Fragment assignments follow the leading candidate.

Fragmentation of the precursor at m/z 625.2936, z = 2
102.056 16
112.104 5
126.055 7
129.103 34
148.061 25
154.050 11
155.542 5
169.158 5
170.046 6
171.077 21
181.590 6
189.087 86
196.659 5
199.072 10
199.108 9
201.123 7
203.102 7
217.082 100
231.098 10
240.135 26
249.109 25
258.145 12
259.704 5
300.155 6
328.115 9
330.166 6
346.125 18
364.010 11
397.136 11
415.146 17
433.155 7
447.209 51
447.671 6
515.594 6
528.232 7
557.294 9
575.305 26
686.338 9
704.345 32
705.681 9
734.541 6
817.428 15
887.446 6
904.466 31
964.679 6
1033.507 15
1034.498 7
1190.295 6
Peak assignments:
| m/z | ion |
|---|---|
| 102.056 | imm. E |
| 148.061 | y1 |
| 189.087 | a2 |
| 199.072 | b2-H2O |
| 199.108 | internal-PT |
| 201.123 | internal-SI |
| 203.102 | internal-TT |
| 217.082 | b2 |
| 231.098 | y2-H2O |
| 240.135 | internal-EK-H2O |
| 249.109 | y2 |
| 258.145 | internal-EK |
| 300.155 | internal-PTT |
| 328.115 | b3-H2O |
| 330.166 | internal-ESI |
| 346.125 | b3 |
| 415.146 | b4-H2O |
| 433.155 | b4 |
| 447.209 | y4 |
| 528.232 | b5-H2O |
| 557.294 | y5-H2O |
| 575.305 | y5 |
| 686.338 | y6-H2O |
| 704.345 | y6 |
| 817.428 | y7 |
| 887.446 | y8-NH3 |
| 904.466 | y8 |
| 1033.507 | y9 |
Match: SEESIEKPTTE
Est. probability: 99%
Other contenders: n/a
Elemental formula: C51H84N12O24 | Error: +0.4 ppm | Bond coverage: 8 of 10 | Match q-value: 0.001 | Cleavage: one end was not made by the enzyme | Order taken from the database: S1-E2, P8-T9

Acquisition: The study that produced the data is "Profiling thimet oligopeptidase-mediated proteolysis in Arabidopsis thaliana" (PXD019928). Sample: Arabidopsis thaliana. Sample conditions: strain: Col-0; material: leaf (rosette); genotype: wild type; time: 6 weeks; extract: TCA/acetone extract, SCX peptide enrichment. Cleavage enzyme: trypsin. Instrument | Q Exactive HF-X.